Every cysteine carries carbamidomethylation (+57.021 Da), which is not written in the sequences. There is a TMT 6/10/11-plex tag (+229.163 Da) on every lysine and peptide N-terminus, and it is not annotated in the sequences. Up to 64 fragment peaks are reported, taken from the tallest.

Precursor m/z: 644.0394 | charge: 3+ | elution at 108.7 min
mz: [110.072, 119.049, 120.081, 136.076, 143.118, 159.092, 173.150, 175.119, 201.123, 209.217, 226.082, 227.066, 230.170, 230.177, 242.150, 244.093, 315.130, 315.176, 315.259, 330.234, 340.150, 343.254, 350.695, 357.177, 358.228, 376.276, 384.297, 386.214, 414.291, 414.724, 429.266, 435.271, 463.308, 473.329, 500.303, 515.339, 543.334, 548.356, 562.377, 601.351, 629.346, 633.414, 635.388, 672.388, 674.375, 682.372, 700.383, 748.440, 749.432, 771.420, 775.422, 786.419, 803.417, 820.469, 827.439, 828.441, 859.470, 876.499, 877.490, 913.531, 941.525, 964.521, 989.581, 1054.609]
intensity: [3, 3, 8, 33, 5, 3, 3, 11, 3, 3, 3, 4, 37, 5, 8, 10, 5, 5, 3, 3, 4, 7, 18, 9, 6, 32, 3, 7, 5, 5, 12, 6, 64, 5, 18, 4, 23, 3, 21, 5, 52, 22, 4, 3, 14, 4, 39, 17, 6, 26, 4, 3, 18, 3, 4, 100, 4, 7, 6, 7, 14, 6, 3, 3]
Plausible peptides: {"GAAAEAAGILQDAVSK": "very high, 99%"}
Calculated mass: 1929.0937 Da; Mass error: +1.4 ppm; Explained intensity: 68%; Bonds covered: 14 of 15; Protein's organism: Homo sapiens; Precursor neutral mass: 1929.096 Da; Order not shown by the fragments: G1-A2
What each peak is: 230.170 -> tag ion | 242.150 -> internal LQ | 244.093 -> internal QD | 315.130 -> internal QDA | 330.234 -> a2 | 357.177 -> internal LQD | 358.228 -> b2 | 376.276 -> y1 | 429.266 -> b3 | 463.308 -> y2 | 500.303 -> b4 | 562.377 -> y3 | 601.351 -> a5 | 629.346 -> b5 | 633.414 -> y4 | 672.388 -> a6 | 682.372 -> b6-18 | 700.383 -> b6 | 748.440 -> y5 | 771.420 -> b7 | 828.441 -> b8 | 859.470 -> y6-17 | 876.499 -> y6 | 913.531 -> a9 | 941.525 -> b9 | 989.581 -> y7 | 1054.609 -> b10

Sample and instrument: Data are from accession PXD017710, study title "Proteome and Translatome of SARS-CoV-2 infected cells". Sampled organism(s): Homo sapiens. The sample: run type: fraction series; material: cells; fraction: 4. Protease used: trypsin. Acquired on Q Exactive HF with HCD.